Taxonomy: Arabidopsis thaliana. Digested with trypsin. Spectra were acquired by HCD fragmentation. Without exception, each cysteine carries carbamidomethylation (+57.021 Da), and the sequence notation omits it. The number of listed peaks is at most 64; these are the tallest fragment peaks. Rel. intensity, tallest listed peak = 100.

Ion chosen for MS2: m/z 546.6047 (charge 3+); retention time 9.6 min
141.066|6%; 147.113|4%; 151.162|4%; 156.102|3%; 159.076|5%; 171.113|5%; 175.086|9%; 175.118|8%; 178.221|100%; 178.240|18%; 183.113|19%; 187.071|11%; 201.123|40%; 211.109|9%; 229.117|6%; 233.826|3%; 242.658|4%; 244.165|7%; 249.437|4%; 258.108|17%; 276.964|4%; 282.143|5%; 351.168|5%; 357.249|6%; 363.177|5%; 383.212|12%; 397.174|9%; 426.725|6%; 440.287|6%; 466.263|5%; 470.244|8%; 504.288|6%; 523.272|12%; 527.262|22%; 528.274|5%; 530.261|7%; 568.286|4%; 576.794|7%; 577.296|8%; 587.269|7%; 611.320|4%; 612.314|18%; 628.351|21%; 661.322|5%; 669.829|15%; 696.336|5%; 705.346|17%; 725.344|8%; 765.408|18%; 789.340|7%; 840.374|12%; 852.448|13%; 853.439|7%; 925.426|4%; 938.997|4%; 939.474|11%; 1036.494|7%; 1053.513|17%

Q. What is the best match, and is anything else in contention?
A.
1) EVADAVNSSHGNGRPK | high

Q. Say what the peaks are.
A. 201.12 is a2 | 527.26 is y10++ | 628.35 is y6 | 765.41 is y7 | 612.31 is y12++ | 705.35 is y14++ | 1053.51 is y10 | 258.11 is internal ADA | 669.83 is y13++ | 852.45 is y8 | 383.21 is y7++ | 939.47 is y9 | 187.07 is internal AD | 211.11 is b2-H2O | 397.17 is b4-H2O | 577.30 is y11++ iso1 | 470.24 is y9++ | 1036.49 is y10-NH3 | 576.79 is y11++ | 244.17 is y2 | 229.12 is b2 | 426.73 is y8++ | 696.34 is y14-H2O++ | 159.08 is internal AD-CO | 171.11 is internal VA | 282.14 is b3-H2O | 568.29 is y11-NH3++ | 611.32 is y6-NH3 | 147.11 is y1

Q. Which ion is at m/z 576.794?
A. m/z: 576.794 | Ion: y11++ | Description: the last 11 residues (VNSSHGNGRPK), charge 2+

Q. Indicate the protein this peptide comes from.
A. Trihelix transcription factor ENAP1 (ENAP1, Q8VZI9), residues 53 to 68; the same sequence is also encoded elsewhere (other genes: 3).